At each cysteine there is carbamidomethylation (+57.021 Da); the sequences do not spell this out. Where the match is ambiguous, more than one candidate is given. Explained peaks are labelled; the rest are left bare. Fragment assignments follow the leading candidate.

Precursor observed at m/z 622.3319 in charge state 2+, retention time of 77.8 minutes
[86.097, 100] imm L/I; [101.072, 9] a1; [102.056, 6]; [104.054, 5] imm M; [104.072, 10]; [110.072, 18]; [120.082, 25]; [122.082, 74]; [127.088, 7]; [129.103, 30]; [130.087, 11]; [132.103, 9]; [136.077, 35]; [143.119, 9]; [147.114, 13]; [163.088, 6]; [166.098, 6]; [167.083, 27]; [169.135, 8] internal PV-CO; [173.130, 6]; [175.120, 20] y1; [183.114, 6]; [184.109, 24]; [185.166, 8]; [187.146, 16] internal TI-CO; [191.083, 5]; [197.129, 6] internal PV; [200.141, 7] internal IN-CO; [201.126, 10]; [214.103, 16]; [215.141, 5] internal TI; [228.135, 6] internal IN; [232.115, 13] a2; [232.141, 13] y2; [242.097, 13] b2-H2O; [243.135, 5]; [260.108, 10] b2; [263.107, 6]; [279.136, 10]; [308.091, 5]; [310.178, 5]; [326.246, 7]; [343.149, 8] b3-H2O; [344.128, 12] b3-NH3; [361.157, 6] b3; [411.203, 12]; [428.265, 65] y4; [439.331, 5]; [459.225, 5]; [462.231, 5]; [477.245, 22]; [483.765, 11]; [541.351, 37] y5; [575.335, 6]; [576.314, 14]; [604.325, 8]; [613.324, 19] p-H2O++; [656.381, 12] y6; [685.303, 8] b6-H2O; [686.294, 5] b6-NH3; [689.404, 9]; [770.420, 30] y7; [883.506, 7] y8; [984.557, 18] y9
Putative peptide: QMTINDLPVGR
Estimated confidence: 0.99
Mods: none
Calculated mass: 1242.6391 Da
Matched intensity: 48%
Backbone bonds with an ion: 8 of 10
Order not fixed by the main ion series: Q1-M2, P8-V9

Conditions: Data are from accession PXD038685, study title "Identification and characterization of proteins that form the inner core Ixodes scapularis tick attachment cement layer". The study's record names Ixodes scapularis and Oryctolagus cuniculus. Recorded for this sample: extract: urea protein extract, trypsin digest. Protease used: trypsin. The experiment used Q Exactive HF as its mass spectrometer.